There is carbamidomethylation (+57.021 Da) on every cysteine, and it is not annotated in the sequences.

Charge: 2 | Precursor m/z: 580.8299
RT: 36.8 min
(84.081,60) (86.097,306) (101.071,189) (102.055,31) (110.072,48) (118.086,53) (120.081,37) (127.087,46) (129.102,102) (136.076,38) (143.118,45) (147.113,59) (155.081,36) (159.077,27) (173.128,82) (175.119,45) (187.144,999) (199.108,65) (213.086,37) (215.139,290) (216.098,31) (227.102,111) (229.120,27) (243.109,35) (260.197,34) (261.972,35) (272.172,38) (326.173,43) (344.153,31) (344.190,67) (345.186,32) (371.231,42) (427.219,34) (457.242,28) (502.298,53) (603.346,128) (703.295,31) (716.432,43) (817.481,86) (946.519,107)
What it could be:
1. TLETITNQLK (99%)
Molecular formula: C50H89N13O18 | Cleavages seen: 7 of 9
Peaks accounted for:
(84.081,60)(imm K-NH3) (86.097,306)(imm L/I) (101.071,189)(imm Q) (102.055,31)(imm E) (110.072,48)(n/a) (118.086,53)(n/a) (120.081,37)(n/a) (127.087,46)(n/a) (129.102,102)(y1-H2O) (136.076,38)(n/a) (143.118,45)(n/a) (147.113,59)(y1) (155.081,36)(n/a) (159.077,27)(n/a) (173.128,82)(n/a) (175.119,45)(n/a) (187.144,999)(a2) (199.108,65)(n/a) (213.086,37)(n/a) (215.139,290)(b2) (216.098,31)(int. TN) (227.102,111)(n/a) (229.120,27)(n/a) (243.109,35)(int. NQ) (260.197,34)(y2) (261.972,35)(n/a) (272.172,38)(n/a) (326.173,43)(b3-H2O) (344.153,31)(n/a) (344.190,67)(n/a) (345.186,32)(n/a) (371.231,42)(y3-NH3) (427.219,34)(b4-H2O) (457.242,28)(int. ITNQ) (502.298,53)(y4) (603.346,128)(y5) (703.295,31)(n/a) (716.432,43)(y6) (817.481,86)(y7) (946.519,107)(y8)

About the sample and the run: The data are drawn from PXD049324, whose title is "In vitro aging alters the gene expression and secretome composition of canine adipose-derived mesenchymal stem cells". In terms of species, the sample is from Canis lupus familiaris. Experimental condition: strain: adipose-derived mesenchymal stem cells; material: secretome (conditioned culture medium); health: healthy donor; medium: serum-free DMEM low glucose, 48 h; extract: TCA/deoxycholate protein precipitation, trypsin digest. The digestion used trypsin. For these measurements the instrument was Q Exactive Plus.